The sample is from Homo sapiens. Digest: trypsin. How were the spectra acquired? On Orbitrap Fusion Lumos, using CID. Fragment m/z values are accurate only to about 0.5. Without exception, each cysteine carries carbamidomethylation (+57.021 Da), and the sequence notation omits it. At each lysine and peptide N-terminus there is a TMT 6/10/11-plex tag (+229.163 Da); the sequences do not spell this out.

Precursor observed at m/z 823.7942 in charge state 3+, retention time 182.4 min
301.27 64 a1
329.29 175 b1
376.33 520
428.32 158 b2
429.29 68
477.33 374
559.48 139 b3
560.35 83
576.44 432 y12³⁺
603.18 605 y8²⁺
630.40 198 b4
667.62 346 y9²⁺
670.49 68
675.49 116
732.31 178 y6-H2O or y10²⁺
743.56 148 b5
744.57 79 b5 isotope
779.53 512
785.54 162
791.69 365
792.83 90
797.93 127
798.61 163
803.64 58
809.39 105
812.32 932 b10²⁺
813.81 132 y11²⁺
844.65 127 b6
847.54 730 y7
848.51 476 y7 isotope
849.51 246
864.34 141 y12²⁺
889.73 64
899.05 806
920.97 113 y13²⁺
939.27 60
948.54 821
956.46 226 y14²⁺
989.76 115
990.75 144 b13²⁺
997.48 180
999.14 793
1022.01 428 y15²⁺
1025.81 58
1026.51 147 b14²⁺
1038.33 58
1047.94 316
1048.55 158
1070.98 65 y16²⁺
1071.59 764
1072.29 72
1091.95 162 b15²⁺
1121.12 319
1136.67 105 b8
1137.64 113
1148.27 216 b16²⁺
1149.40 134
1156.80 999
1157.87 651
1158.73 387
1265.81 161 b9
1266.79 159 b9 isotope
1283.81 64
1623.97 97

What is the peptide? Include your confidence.
VVMALTYEEKPPYAMLR [99%]

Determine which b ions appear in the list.
b1, b2, b3, b4, b5, b6, b8, b9, b10, b13, b14, b15 and b16.

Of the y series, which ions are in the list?
y7, y8, y9, y11, y12, y13, y14, y15 and y16.